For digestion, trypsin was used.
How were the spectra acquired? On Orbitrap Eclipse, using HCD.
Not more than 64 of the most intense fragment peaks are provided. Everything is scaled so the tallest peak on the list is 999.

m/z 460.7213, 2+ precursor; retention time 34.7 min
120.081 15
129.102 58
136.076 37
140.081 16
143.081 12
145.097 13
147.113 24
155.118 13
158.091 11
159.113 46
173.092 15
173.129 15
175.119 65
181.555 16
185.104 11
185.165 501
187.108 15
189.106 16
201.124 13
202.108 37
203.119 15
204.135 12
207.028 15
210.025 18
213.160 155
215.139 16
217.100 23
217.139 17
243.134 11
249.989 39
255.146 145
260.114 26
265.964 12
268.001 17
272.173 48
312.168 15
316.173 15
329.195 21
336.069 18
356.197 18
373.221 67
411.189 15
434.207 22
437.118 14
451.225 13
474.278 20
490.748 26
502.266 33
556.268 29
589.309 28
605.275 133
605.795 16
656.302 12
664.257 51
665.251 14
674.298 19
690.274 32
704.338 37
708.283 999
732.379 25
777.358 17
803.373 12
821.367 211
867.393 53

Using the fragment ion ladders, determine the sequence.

The 2+ precursor ion, m/z 460.7213, has neutral mass 919.428 Da.

Starting from water plus a proton (19.018), the y series reads from the C-terminus:
y1 175.119: +156.101 = R
y2 272.173: +97.054 = P
y3 373.221: +101.048 = T
y4 502.266: +129.045 = E
y5 605.275: +103.009 = C
y6 708.283: +103.008 = C
y7 821.367: +113.084 = L/I
Last y ion to MH+: 99.07 = V

The b series is read from the N-terminus and starts from a proton (1.007):
b2 213.160: +212.153 = possibly L/I + V (order not shown)
b3 316.173: +103.013 = C

The spectrum is assigned to VLCCETPR, calculated mass 919.426 Da. The steps do not tell L from I, so the letters chosen there are not shown by the ladders.

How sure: 0.99
Fragment assignments: y1 (175.119) | y2 (272.173) | y3 (373.221) | y4 (502.266) | y5 (605.275) | y6 (708.283) | y7 (821.367) | y7^2 (411.189) | b2 (213.160) | b3 (316.173) | y1-17 (158.091) | y2-17 (255.146) | y3-17 (356.197) | y6-18 (690.274) | a2 (185.165) | int. LC-28 (189.106) | int. CC (207.028) | int. LC (217.100) | int. CCE (336.069) | int. CCET (437.118)